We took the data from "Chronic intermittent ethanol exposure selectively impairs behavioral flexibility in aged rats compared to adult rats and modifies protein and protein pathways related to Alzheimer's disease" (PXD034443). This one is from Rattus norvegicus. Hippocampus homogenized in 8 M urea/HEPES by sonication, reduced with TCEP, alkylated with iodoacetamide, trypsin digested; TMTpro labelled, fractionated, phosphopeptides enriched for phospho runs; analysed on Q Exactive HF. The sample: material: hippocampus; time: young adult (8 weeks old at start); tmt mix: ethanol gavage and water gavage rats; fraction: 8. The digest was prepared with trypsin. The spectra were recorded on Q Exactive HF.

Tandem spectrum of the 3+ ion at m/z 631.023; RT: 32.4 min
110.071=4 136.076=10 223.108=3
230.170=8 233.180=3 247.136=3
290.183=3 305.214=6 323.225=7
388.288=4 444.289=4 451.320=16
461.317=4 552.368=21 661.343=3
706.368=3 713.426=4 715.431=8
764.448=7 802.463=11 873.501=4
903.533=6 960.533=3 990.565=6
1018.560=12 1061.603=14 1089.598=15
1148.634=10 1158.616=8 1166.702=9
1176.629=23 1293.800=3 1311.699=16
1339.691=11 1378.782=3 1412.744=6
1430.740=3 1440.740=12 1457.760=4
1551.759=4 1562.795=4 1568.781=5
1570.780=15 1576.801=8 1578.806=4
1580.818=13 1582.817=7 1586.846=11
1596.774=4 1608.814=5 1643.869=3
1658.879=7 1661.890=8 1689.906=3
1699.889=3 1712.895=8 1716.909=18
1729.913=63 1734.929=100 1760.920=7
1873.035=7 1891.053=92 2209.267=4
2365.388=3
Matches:
1) (tmtpro)-RPTANSSASYTK(tmtpro) | firm
Formula: C69[13C]14H137N19[15N]4O26
Calculated monoisotopic mass: 1890.0456 Da
Matched intensity: 45%
Species: Rattus norvegicus
Fragment ions:
110.071=4[unassigned] 136.076=10[Y immonium] 223.108=3[unassigned]
230.170=8[unassigned] 233.180=3[unassigned] 247.136=3[unassigned]
290.183=3[unassigned] 305.214=6[whole tag] 323.225=7[unassigned]
388.288=4[unassigned] 444.289=4[unassigned] 451.320=16[y1]
461.317=4[b1] 552.368=21[y2] 661.343=3[b10-H2O++]
706.368=3[unassigned] 713.426=4[b4-NH3] 715.431=8[y3]
764.448=7[unassigned] 802.463=11[y4] 873.501=4[y5]
903.533=6[unassigned] 960.533=3[y6] 990.565=6[a7]
1018.560=12[b7] 1061.603=14[a8] 1089.598=15[b8]
1148.634=10[a9] 1158.616=8[b9-H2O] 1166.702=9[unassigned]
1176.629=23[b9] 1293.800=3[unassigned] 1311.699=16[a10]
1339.691=11[b10] 1378.782=3[unassigned] 1412.744=6[y11-H2O]
1430.740=3[y11] 1440.740=12[b11] 1457.760=4[unassigned]
1551.759=4[unassigned] 1562.795=4[unassigned] 1568.781=5[unassigned]
1570.780=15[unassigned] 1576.801=8[unassigned] 1578.806=4[unassigned]
1580.818=13[unassigned] 1582.817=7[unassigned] 1586.846=11[unassigned]
1596.774=4[unassigned] 1608.814=5[unassigned] 1643.869=3[unassigned]
1658.879=7[unassigned] 1661.890=8[unassigned] 1689.906=3[unassigned]
1699.889=3[unassigned] 1712.895=8[unassigned] 1716.909=18[unassigned]
1729.913=63[unassigned] 1734.929=100[unassigned] 1760.920=7[unassigned]
1873.035=7[unassigned] 1891.053=92[parent] 2209.267=4[unassigned]
2365.388=3[unassigned]